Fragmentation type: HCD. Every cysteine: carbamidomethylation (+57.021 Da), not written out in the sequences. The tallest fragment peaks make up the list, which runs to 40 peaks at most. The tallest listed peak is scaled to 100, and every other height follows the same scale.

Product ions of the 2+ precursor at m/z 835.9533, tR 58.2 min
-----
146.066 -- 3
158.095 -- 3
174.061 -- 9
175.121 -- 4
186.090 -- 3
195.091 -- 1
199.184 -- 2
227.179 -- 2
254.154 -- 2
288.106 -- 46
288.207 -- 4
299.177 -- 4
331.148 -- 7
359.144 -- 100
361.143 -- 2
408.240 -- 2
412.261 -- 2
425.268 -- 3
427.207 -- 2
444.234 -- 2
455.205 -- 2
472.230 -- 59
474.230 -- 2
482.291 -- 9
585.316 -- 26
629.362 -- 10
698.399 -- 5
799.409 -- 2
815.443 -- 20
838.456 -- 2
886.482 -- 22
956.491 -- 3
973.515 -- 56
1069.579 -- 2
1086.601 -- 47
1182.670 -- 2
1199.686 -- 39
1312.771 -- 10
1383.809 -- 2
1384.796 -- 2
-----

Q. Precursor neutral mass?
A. From (m/z − 1.00728) × 2 we get 1669.892 Da.

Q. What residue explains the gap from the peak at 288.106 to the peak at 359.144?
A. The spacing of 71.038 matches alanine (A), whose residue mass is 71.037.

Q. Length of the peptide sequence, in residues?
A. It contains 14 residues.

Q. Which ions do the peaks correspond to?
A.
- a1, 146.066
- y1-NH3, 158.095
- b1, 174.061
- y1, 175.121
- int(NA), 186.090
- int(GH), 195.091
- int(LL-CO), 199.184
- int(LL), 227.179
- b2, 288.106
- y2, 288.207
- int(NAL), 299.177
- a3, 331.148
- b3, 359.144
- y3-NH3, 408.240
- int(NALL), 412.261
- y3, 425.268
- a4, 444.234
- b4-NH3, 455.205
- b4, 472.230
- y4, 482.291
- b5, 585.316
- y5, 629.362
- b6, 698.399
- y6, 815.443
- b8-H2O, 838.456
- y7, 886.482
- y8-NH3, 956.491
- y8, 973.515
- y9-NH3, 1069.579
- y9, 1086.601
- y10-NH3, 1182.670
- y10, 1199.686
- y11, 1312.771
- y12, 1383.809

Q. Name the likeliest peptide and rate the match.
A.
1. (ac)-MNALLLSAWFGHLR [confident]